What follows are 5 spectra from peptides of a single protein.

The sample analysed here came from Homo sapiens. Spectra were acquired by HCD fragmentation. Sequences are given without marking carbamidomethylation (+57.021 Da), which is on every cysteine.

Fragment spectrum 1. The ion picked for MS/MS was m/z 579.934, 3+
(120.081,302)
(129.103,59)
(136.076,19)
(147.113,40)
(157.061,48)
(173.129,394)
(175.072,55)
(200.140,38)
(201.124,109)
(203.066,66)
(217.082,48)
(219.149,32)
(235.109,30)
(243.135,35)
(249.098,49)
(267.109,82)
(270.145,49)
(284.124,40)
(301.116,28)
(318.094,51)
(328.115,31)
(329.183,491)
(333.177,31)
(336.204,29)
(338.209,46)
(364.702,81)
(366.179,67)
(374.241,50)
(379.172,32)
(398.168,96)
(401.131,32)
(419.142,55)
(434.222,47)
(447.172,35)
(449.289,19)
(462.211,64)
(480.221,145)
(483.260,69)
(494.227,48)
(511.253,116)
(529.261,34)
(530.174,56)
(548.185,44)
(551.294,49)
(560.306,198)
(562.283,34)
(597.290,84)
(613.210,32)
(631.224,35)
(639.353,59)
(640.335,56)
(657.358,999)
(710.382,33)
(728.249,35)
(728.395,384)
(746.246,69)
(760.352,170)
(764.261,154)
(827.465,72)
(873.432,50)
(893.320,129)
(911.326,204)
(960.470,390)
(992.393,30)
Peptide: SDDTETDFVAPGENLK
How sure: high
Other possibilities: none
Peak labels:
y1 147.113
y3 374.241
y5 560.306
y6 657.358
y6 2+ 329.183
y7 728.395
y7 2+ 364.702
y8 827.465
b2 203.066
b3 318.094
b4 419.142
b5 548.185
b7 764.261
b8 911.326
y1-H2O 129.103
y6-H2O 639.353
y6-NH3 640.335
y7-H2O 710.382
b4-H2O 401.131
b5-H2O 530.174
b6-H2O 631.224
b7-H2O 746.246
b8-H2O 893.320
b9-H2O 992.393
a2 175.072
DT internal 217.082
PGE internal 284.124
GEN internal 301.116
PGEN internal 398.168
DTET internal 447.172
PGENL internal 511.253
imm. F 120.081

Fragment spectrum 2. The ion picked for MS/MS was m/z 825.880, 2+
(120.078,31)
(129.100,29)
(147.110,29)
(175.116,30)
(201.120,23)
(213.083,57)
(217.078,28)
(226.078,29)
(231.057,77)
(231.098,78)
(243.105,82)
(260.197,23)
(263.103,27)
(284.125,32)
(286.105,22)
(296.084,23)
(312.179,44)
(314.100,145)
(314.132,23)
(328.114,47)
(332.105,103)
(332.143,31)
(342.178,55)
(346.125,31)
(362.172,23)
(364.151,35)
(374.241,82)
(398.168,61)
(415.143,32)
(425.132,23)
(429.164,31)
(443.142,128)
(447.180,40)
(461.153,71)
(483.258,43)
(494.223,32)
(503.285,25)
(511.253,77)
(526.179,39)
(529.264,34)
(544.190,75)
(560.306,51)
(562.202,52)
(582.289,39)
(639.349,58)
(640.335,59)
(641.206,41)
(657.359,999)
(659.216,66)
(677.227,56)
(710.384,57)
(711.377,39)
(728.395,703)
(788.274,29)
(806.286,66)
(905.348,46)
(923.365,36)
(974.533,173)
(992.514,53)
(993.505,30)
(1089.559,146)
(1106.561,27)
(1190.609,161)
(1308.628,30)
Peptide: DDTETDFVAPGENLK
How sure: high
Other possibilities: none
Peak labels:
y2 260.197
y3 374.241
y4 503.285
y5 560.306
y6 657.359
y7 728.395
y9 974.533
y10 1089.559
y11 1190.609
b4 461.153
b5 562.202
b6 677.227
b8 923.365
y6-H2O 639.349
y6-NH3 640.335
y7-H2O 710.384
b3-H2O 314.100
b4-H2O 443.142
b5-H2O 544.190
b6-H2O 659.216
b7-H2O 806.286
b8-H2O 905.348
TE internal 231.098
DF internal 263.103
PGE internal 284.125
DTE-H2O internal 328.114
TET internal 332.143
DTE internal 346.125
DFV internal 362.172
TDF internal 364.151
PGEN internal 398.168
PGENL internal 511.253

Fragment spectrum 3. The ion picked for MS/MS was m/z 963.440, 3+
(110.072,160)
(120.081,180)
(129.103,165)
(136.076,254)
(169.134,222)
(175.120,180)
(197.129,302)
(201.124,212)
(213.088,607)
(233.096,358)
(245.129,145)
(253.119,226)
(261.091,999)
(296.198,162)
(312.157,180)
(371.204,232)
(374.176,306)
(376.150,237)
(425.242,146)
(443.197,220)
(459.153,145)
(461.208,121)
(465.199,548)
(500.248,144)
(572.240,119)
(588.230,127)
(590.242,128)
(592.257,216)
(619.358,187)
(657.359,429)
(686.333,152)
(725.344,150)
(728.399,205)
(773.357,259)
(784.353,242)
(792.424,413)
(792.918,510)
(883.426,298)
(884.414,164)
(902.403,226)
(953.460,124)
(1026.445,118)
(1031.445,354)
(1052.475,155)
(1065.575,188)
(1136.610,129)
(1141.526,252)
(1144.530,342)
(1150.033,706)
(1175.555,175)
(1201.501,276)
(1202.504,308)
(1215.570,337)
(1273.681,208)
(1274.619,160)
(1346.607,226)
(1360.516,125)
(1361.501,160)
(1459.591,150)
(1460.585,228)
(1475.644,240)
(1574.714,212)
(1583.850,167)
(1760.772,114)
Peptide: MELSEPVVENGEVEMALEESWEHSK
How sure: high
Other possibilities: none
Peak labels:
y3 371.204
y4 500.248
y5 686.333
y6 773.357
y7 902.403
y8 1031.445
y9 1144.530
y10 1215.570
y11 1346.607
y12 1475.644
y13 1574.714
y15 1760.772
y20 2+ 1150.033
b2 261.091
b3 374.176
b4 461.208
y1-H2O 129.103
y20-NH3 2+ 1141.526
b4-H2O 443.197
b5-H2O 572.240
a2 233.096
PVV internal 296.198
EPVV internal 425.242
imm. H 110.072

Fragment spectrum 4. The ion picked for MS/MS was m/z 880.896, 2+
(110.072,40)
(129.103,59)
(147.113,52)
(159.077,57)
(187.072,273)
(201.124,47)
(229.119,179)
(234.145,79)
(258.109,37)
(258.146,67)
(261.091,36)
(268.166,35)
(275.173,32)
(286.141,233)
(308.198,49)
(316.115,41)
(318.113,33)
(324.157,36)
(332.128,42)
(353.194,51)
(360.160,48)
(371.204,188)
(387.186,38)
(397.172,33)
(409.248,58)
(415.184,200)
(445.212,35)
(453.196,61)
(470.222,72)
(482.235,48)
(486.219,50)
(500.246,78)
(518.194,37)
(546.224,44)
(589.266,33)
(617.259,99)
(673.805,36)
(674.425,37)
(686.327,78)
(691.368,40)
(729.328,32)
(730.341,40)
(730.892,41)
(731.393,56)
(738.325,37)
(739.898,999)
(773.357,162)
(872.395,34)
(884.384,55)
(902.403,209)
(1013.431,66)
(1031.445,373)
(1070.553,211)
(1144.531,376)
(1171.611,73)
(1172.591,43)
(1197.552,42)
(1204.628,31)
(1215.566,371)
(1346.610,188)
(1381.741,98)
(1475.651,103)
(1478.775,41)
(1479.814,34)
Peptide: GEVEMALEESWEHSK
How sure: high
Other possibilities: none
Peak labels:
y1 147.113
y2 234.145
y3 371.204
y4 500.246
y5 686.327
y6 773.357
y7 902.403
y8 1031.445
y9 1144.531
y10 1215.566
y11 1346.610
y11 2+ 673.805
y12 1475.651
y12 2+ 738.325
b2 187.072
b3 286.141
b4 415.184
b5 546.224
b6 617.259
b7 730.341
y1-H2O 129.103
y3-H2O 353.194
y4-H2O 482.235
y7-H2O 884.384
y8-H2O 1013.431
y10-H2O 1197.552
y12-H2O 2+ 729.328
b4-H2O 397.172
a2 159.077
a3 258.146
a4 387.186
a6 589.266
EV-CO internal 201.124
EV internal 229.119
EM internal 261.091
EMA internal 332.128
VEM internal 360.160
EMAL internal 445.212
imm. H 110.072

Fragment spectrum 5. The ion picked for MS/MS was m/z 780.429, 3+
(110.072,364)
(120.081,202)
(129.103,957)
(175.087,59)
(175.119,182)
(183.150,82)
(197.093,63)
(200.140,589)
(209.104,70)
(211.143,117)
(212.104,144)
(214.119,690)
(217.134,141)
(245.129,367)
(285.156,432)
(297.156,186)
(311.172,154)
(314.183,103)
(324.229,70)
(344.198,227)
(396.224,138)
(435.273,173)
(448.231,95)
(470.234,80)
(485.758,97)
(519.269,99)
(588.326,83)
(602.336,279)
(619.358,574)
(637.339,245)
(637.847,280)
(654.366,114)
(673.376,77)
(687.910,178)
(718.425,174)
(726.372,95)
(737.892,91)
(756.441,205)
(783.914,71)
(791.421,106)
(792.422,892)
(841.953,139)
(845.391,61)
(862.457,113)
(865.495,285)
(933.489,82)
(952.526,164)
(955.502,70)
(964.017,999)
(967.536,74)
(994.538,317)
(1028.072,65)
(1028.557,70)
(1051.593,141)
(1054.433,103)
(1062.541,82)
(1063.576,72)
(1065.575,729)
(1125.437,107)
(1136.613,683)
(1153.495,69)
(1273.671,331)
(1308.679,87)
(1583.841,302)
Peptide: VNAKPFVPNVHAAEFVPSFLR
How sure: high
Other possibilities: none
Peak labels:
y1 175.119
y3 435.273
y5 619.358
y6 718.425
y7 865.495
y8 994.538
y9 1065.575
y10 1136.613
y11 1273.671
y11 2+ 637.339
y14 1583.841
y14 2+ 792.422
y15 2+ 841.953
y17 2+ 964.017
y18 2+ 1028.072
y19 2+ 1063.576
b2 214.119
b3 285.156
b7 756.441
b9 967.536
b11 2+ 602.336
b13 2+ 673.376
b14 2+ 737.892
y14-NH3 2+ 783.914
y17-NH3 2+ 955.502
b2-NH3 197.093
b4-NH3 396.224
AK internal 200.140
HA internal 209.104
PN internal 212.104
PF-CO internal 217.134
PF internal 245.129
VPN internal 311.172
NAK internal 314.183
PFV internal 344.198
PNVH internal 448.231
PNVHA internal 519.269
PFVPNV internal 654.366
imm. H 110.072
imm. F 120.081
y11 2+ isotope 637.847

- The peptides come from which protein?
  Eukaryotic peptide chain release factor GTP-binding subunit ERF3B (GSPT2, Q8IYD1).

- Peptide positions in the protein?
  VNAKPFVPNVHAAEFVPSFLR (54-74), MELSEPVVENGEVEMALEESWEHSK (130-154), GEVEMALEESWEHSK (140-154), SDDTETDFVAPGENLK (477-492), DDTETDFVAPGENLK (478-492).

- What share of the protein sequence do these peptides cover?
  Of the 628 residues in the protein, the peptides cover 62, or 10%.